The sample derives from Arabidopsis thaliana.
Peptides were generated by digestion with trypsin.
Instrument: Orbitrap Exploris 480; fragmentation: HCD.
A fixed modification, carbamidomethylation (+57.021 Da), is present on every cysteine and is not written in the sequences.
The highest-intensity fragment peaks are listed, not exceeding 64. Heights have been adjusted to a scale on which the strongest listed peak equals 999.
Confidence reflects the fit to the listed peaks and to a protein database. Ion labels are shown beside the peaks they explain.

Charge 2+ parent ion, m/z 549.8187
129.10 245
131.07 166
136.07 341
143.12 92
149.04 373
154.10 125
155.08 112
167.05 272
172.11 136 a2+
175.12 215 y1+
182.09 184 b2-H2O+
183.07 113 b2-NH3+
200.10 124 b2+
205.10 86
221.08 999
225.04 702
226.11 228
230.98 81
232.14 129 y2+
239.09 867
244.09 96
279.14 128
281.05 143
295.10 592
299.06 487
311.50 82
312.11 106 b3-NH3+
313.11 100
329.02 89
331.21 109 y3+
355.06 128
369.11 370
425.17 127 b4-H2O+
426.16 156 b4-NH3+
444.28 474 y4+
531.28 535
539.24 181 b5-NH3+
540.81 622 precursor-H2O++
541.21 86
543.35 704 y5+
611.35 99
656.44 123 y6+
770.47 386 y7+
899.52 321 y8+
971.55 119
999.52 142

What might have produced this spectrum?
#1 QAENIVLVGR, probability 99%

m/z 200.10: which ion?
What appears at m/z 200.10 is b2+, namely the first 2 residues (QA), charge 1+.

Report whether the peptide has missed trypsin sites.
Missed cleavages: none.